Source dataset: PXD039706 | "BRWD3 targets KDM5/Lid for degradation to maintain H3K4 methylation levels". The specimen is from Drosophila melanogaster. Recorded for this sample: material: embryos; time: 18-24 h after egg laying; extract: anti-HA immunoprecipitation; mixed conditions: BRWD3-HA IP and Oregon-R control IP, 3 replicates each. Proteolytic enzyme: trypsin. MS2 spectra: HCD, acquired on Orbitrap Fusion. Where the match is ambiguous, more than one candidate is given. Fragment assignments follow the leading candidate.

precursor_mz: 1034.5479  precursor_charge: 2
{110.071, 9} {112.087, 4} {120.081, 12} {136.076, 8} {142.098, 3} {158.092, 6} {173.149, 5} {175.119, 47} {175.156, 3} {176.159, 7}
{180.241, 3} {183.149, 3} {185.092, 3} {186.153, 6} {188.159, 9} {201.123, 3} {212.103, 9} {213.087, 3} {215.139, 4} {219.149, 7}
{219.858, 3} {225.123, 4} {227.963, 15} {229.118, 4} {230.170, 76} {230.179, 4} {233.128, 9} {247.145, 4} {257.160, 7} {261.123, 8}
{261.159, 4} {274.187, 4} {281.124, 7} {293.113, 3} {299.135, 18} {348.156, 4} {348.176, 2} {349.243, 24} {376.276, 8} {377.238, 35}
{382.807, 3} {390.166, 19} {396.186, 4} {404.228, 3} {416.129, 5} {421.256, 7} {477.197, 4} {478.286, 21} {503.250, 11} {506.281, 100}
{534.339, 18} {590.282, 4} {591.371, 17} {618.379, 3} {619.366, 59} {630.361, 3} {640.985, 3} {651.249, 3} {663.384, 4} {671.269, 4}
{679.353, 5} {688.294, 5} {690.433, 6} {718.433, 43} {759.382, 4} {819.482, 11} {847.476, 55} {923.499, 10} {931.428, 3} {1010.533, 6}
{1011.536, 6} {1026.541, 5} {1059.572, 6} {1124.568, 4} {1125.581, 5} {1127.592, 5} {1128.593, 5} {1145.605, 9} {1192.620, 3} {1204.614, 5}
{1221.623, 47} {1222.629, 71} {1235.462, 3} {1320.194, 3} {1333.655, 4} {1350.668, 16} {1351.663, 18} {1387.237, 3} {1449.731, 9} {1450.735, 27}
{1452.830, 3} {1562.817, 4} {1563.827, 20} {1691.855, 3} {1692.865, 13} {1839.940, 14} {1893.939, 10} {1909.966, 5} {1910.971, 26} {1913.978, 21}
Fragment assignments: 175.119 (y1); 274.187 (y2); 421.256 (y3); 534.339 (y4); 663.384 (y5); 923.499 (y7); 1010.533 (y8); 1124.568 (y9); 1221.623 (y10); 1350.668 (y11); 1449.731 (y12); 1562.817 (y13); 1691.855 (y14); 377.238 (b1); 506.281 (b2); 619.366 (b3); 718.433 (b4); 847.476 (b5); 1145.605 (b8); 158.092 (y1-NH3); 257.160 (y2-NH3); 404.228 (y3-NH3); 1127.592 (b8-H2O); 349.243 (a1); 478.286 (a2); 591.371 (a3); 819.482 (a5); 185.092 (int. SP); 201.123 (int. VE-CO); 212.103 (int. PN); 219.149 (int. FV-CO); 229.118 (int. VE); 233.128 (int. PY-CO); 247.145 (int. FV); 261.123 (int. PY); 261.159 (int. IF); 281.124 (int. PNS-H2O); 293.113 (int. YE); 299.135 (int. PNS); 348.156 (int. SPY); 390.166 (int. PYE); 396.186 (int. PNSP); 477.197 (int. SPYE); 503.250 (int. PYEI); 688.294 (int. PNSPYE); 112.087 (immonium R-NH3); 120.081 (immonium F); 136.076 (immonium Y); 230.170 (cleaved tag); 1011.536 (y8 isotope); 1125.581 (y9 isotope); 1128.593 (b8-H2O isotope); 1222.629 (y10 isotope); 1351.663 (y11 isotope)
Peptide candidates:
* (+229.16)-FEIVEPNSPYEIFVR: near certain, 99%
Mods: a TMT 6/10/11-plex tag on the N-terminus
Elemental formula: C95[13C]4H147N20[15N]O27
Calculated monoisotopic mass: 2067.0880 Da
Mass error: -3.3 ppm
Bonds covered: 13 of 14
Order taken from the database: P9-Y10